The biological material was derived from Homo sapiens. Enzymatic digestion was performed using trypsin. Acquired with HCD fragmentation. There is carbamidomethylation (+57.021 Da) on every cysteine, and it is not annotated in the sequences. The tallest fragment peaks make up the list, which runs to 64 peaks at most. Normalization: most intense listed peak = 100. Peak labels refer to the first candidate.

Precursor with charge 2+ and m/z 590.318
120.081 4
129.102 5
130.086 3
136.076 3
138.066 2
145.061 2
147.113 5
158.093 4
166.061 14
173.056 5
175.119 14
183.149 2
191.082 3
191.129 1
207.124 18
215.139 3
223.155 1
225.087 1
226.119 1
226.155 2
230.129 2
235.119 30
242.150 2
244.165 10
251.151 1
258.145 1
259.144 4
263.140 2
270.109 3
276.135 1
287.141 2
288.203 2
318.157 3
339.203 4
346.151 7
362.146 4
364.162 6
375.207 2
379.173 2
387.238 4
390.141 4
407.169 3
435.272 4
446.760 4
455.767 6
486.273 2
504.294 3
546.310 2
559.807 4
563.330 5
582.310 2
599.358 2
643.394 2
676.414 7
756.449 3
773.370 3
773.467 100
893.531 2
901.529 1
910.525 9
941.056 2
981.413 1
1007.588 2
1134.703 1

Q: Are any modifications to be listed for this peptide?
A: Yes. The peptide carries the following: carbamylation on the N-terminus.

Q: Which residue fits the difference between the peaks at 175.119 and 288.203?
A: A difference of 113.084 is observed; it matches leucine or isoleucine (L/I), residue mass 113.084.

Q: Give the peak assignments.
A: 175.12 = y1 +R, 288.20 = y2 +L, 435.27 = y3 +F, 563.33 = y4 +Q, 676.41 = y5 +L, 773.47 = y6 +P, 387.24 = y6 2+, 910.53 = y7 +H, 455.77 = y7 2+, 1007.59 = y8 +P, 504.29 = y8 2+, 173.06 = b1 +[+43.0058]-E, 270.11 = b2 +P, 407.17 = b3 +H, 158.09 = y1-NH3, 546.31 = y4-NH3, 145.06 = a1, 379.17 = a3, 207.12 = int PH-CO, 235.12 = int PH, 242.15 = int LQ, 276.14 = int QF, 339.20 = int PLQ, 486.27 = int PLQF, 599.36 = int PLQFL, 120.08 = Imm-F

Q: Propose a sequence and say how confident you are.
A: [+43.0058]-EPHPLQFLR
Probability correct: 99%

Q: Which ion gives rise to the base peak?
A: What appears at m/z 773.467 is y6, namely the last 6 residues (PLQFLR), charge 1+.

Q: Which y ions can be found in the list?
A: y1, y2, y3, y4, y5, y6, y7 and y8.

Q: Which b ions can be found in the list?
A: b1, b2 and b3.

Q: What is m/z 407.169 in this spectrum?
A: The peak at m/z 407.169 is b3: the first 3 residues (EPH), charge 1+.